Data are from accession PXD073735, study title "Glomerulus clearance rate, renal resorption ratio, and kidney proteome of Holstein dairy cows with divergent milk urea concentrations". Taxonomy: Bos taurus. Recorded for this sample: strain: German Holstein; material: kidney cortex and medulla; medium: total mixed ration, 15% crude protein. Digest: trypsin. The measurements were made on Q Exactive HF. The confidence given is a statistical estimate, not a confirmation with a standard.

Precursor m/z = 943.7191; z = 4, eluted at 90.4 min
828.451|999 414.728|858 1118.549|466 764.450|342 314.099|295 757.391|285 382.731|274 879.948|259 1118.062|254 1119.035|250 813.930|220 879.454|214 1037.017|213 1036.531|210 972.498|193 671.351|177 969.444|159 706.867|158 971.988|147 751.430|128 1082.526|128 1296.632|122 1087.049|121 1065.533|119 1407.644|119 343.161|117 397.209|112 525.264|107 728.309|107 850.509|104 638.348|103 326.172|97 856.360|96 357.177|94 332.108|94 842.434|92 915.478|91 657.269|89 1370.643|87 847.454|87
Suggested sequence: DSEPDLAQLLVDQIYENAMITAGLIDDPRPM(ox)VGR, probability 90%
Elemental formula: C162H263N43O56S2; Backbone bonds with an ion: 16 of 33; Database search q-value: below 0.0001; Protein: Heat shock protein 75 kDa, mitochondrial (TRAP1, Q2TBI4); Location: 658-691; Protein's organism: Bos taurus; Neutral mass: 3770.847 Da; Residues the ladder does not order: D1-E3, P4-L6, V11-D12, Q13-I14, N17-A18, G23-D27, P28-R34
Fragment matches:
828.451|999 [y7] 414.728|858 [y7^2] 1118.549|466 [unassigned] 764.450|342 [y7-64] 314.099|295 [b3-18] 757.391|285 [y14^2] 382.731|274 [y7-64^2] 879.948|259 [y16^2+i] 1118.062|254 [y20^2] 1119.035|250 [unassigned] 813.930|220 [y15^2] 879.454|214 [y16^2] 1037.017|213 [unassigned] 1036.531|210 [y19^2] 972.498|193 [y18^2+i] 671.351|177 [y12^2] 969.444|159 [b9] 706.867|158 [y13^2] 971.988|147 [y18^2] 751.430|128 [unassigned] 1082.526|128 [b10] 1296.632|122 [b12] 1087.049|121 [unassigned] 1065.533|119 [unassigned] 1407.644|119 [b13-17] 343.161|117 [int(VDQ)] 397.209|112 [int(PDLA)] 525.264|107 [int(PDLAQ)] 728.309|107 [b7] 850.509|104 [unassigned] 638.348|103 [int(PDLAQL)] 326.172|97 [int(PDL)] 856.360|96 [b8] 357.177|94 [int(DQI)] 332.108|94 [b3] 842.434|92 [unassigned] 915.478|91 [unassigned] 657.269|89 [b6] 1370.643|87 [unassigned] 847.454|87 [y16-64^2]